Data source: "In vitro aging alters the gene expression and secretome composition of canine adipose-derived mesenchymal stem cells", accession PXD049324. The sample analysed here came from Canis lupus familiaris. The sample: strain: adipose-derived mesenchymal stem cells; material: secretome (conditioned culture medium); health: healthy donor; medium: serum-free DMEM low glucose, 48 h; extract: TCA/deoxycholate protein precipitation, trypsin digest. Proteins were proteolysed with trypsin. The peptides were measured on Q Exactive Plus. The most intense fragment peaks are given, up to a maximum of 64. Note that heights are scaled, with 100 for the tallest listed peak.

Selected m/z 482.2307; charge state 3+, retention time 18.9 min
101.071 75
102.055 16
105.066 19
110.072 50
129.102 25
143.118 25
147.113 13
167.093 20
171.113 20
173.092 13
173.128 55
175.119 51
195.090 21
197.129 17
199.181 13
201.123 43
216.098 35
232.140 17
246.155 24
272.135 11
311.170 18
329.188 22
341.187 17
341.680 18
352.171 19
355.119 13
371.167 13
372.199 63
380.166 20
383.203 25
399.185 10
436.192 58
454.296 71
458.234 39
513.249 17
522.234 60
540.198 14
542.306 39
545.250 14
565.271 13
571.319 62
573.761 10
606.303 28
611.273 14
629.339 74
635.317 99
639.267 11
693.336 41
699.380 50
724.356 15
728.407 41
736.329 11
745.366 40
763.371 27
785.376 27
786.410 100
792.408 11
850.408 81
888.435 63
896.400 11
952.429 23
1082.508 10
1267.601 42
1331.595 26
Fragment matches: 175.119 y1+ +R, 232.140 y2+ +G, 606.303 y6+, 693.336 y7+ +S, 792.408 y8+ +V, 952.429 y9+ +C[Carbamidomethyl], 545.250 y10++ +H, 573.761 y11++ +G, 1331.595 y13+ +GQ, 171.113 b2+ +IG, 896.400 b9+, 372.199 y4-CH4SO+, 542.306 y6-CH4SO+, 629.339 y7-CH4SO+, 728.407 y8-CH4SO+, 888.435 y9-CH4SO+, 513.249 y10-CH4SO++, 1267.601 y13-CH4SO+, 143.118 a2+, 101.071 imm. Q, 110.072 imm. H
Best match: IGQGHC[Carbamidomethyl]VSGIGM[Oxidation]GR
How sure: very high, 99%
Formula: C57H97N21O19S2
Share of listed intensity explained: 36%
Bond coverage: 11 of 13
Observed mass: 1443.670 Da
Order not shown by the fragments: I10-M12